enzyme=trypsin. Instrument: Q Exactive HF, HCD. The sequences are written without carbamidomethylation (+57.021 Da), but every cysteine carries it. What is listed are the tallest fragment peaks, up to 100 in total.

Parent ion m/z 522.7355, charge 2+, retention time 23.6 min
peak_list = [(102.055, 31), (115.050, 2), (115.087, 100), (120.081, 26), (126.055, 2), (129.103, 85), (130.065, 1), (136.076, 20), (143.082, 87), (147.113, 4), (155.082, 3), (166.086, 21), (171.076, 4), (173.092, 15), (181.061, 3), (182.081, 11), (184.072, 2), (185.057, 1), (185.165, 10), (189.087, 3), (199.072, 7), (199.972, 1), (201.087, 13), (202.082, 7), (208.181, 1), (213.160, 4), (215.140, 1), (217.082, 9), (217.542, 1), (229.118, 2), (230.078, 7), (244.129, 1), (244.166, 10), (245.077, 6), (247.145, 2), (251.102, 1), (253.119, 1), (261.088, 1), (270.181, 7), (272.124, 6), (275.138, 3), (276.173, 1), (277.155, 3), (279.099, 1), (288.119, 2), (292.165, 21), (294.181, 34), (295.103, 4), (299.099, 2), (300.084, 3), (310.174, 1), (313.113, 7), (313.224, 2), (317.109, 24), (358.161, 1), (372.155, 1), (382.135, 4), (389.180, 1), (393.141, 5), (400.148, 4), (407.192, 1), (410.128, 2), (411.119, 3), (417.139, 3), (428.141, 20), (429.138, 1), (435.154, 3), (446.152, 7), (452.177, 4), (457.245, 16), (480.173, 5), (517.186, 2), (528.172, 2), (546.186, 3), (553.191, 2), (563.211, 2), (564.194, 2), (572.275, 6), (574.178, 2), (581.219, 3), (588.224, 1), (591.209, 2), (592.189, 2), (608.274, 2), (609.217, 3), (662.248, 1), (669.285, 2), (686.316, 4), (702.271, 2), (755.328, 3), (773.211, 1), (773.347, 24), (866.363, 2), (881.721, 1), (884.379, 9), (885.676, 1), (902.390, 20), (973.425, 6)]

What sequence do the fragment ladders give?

Charge 2+ and m/z 522.7355 put the neutral mass of the precursor at 1043.456 Da.

y ladder, read from the C-terminal end, beginning with water plus a proton (19.018):
y1 166.086: +147.068 = F
y2 294.181: +128.095 = K
y3 457.245: +163.064 = Y
y4 572.275: +115.030 = D
y5 686.316: +114.041 = N
y6 773.347: +87.031 = S
y7 902.390: +129.043 = E
y8 973.425: +71.035 = A
From the last y ion to the intact peptide (MH+): 71.04 = A

b ladder, read from the N-terminal end, beginning with a proton (1.007):
b2 143.082: +142.075 = tentatively A + A
b3 272.124: +129.042 = E
b 588.224: +316.100 = residues left unassigned
From: last b ion; to: whole peptide (MH+ - H2O); difference: 438.23 = residues left unassigned

The peptide matched here is AAESNDYKF; its mass is calculated as 1043.456 Da.

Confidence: 0.99
Annotation:
mz,ion
115.087,a(2)
143.082,b(2)
294.181,y(2)
102.055,immonium E
120.081,immonium F
773.347,y(6)
317.109,internal-SND
292.165,internal-YK
166.086,y(1)
902.390,y(7)
136.076,immonium Y
457.245,y(3)
173.092,internal-AE-CO
201.087,internal-AE
217.082,internal-ES
884.379,y(7)-H2O
446.152,internal-ESND
230.078,internal-ND
202.082,internal-SN
199.072,internal-ES-H2O
272.124,b(3)
973.425,y(8)
572.275,y(4)
480.173,internal-SNDY
393.141,internal-NDY
686.316,y(5)
277.155,y(2)-NH3
189.087,internal-ES-CO
669.285,y(5)-NH3
184.072,internal-SN-H2O
299.099,internal-SND-H2O
288.119,internal-AES
588.224,b(6)
407.192,internal-DYK
276.173,y(2)-H2O
279.099,internal-DY
244.129,a(3)
251.102,internal-DY-CO